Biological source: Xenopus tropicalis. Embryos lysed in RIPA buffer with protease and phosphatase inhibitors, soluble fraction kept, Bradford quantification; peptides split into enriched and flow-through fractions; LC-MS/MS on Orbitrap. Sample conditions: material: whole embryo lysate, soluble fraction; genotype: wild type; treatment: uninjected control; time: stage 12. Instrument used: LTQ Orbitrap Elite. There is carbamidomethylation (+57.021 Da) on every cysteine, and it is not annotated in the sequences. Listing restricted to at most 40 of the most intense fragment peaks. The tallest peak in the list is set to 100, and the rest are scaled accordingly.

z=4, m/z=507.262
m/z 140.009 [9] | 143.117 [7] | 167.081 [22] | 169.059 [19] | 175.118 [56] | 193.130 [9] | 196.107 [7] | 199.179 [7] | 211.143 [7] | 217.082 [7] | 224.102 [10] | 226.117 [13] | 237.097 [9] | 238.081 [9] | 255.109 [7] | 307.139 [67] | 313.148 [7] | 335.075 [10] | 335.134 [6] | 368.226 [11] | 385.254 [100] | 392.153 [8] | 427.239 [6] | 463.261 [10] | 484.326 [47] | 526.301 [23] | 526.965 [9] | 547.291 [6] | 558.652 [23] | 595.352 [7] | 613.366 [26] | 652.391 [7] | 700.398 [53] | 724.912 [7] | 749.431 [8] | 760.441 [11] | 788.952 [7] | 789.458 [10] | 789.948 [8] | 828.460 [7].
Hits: {"QGS[+79.9663]PGAAARPKPQSEVPLR": "99%"}
Elemental formula: C83H141N28O29P | Calculated monoisotopic mass: 2025.0157 Da | Cleavages seen: 11 of 18 | Precursor neutral mass: 2025.019 Da | Order not fixed by the main ion series: Q1-S3, A7-K11, P17-L18
Marked peaks:
mz,ion
385.254,y3
175.118,y1
700.398,y6
484.326,y4
613.366,y5
526.301,y15+++
558.652,y16+++
169.059,b2-NH3
226.117,int PQ
760.441,y14++
368.226,y3-NH3
335.075,b3-H2O
463.261,y8++
789.458,y15++ isotope
193.130,y3++
789.948,y15++ 2nd isotope
788.952,y15++
724.912,y13++
211.143,int PL
313.148,int PQS
217.082,int SE
595.352,y5-H2O
255.109,b3-H3PO4
828.460,y7